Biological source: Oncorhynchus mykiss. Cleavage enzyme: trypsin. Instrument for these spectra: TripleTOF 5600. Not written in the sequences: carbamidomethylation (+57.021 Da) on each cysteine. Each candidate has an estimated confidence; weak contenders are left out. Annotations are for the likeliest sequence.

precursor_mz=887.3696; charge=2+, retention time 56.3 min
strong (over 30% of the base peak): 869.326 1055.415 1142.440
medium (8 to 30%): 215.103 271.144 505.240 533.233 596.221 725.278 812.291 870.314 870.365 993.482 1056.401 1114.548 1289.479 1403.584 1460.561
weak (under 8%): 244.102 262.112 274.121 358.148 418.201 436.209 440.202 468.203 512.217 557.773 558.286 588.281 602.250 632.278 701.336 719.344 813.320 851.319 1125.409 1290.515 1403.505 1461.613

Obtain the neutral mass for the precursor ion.
Multiplying (m/z − 1.00728) by 2 gives a neutral mass of 1772.725 Da.

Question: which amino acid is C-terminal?
R (arginine).

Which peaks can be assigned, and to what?
596.22 y4, 725.28 y5, 812.29 y6, 869.33 y7, 1055.42 y8, 1142.44 y9, 1289.48 y10, 1460.56 y12, 215.10 b2, 719.34 b7, 851.32 y7-H2O, 1125.41 y9-NH3, 468.20 b5-NH3, 701.34 b7-H2O, 274.12 int(SW)

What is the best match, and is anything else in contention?
VDVGNFSWGSECCTR
Probability correct: 99%

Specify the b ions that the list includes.
b2 and b7.

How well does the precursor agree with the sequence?
Error 0.0 ppm vs. calculated m/z 887.3696.

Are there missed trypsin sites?
Zero.

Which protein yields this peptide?
40S ribosomal protein S8 (acadm, A0A8K9Y1D3), residues 60 to 74 (other genes whose proteins hold it: 5).